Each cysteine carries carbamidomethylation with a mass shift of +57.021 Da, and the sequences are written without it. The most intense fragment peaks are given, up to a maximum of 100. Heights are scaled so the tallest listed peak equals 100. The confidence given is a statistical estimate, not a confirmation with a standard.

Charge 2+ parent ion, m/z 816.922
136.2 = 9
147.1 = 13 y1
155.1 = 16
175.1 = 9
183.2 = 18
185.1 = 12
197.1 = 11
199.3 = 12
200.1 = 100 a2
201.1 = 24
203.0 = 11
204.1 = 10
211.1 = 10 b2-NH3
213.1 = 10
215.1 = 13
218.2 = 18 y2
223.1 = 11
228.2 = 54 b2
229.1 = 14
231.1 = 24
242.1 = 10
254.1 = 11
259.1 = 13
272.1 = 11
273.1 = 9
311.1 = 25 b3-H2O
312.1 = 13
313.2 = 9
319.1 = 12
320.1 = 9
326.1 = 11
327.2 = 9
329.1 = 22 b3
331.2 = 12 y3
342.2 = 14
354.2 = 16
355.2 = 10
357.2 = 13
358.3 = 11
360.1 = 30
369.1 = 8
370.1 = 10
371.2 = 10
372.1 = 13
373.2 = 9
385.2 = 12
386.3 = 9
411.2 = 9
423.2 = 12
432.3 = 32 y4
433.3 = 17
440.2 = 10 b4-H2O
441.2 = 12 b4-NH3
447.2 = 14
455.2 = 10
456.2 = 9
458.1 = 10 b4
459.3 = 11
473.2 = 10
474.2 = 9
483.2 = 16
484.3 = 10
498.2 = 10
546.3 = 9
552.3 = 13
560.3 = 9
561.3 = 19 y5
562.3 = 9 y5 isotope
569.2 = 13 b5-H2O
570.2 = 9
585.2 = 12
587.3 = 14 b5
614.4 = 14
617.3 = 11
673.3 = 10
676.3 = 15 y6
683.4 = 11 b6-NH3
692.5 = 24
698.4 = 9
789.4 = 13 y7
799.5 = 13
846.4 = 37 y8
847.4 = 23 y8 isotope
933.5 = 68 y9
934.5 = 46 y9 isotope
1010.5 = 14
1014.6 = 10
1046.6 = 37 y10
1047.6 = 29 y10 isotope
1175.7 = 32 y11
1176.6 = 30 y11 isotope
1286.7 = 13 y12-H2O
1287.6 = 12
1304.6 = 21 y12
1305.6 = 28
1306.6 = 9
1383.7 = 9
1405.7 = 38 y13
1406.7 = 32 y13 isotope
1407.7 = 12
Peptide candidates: {"NLTEELSGLDETIAK": "firm, 99%"}
Calculated monoisotopic mass: 1631.8254 Da | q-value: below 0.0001 | Protein match: Myosin-3 (MYH3, P11055) | Location: 978-992 | Residues whose order the peaks leave open: N1-L2

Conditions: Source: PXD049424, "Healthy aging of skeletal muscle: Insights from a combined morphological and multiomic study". Species of origin: Homo sapiens. The sample: material: skeletal muscle biopsy; clinical group: healthy (no neuromuscular disorder); extract: whole tissue protein lysate, tryptic digest. The peptides result from digestion with trypsin. Instrument and fragmentation method: Orbitrap Fusion Lumos, HCD. Low-resolution MS/MS; allow 0.5 m/z on fragment masses.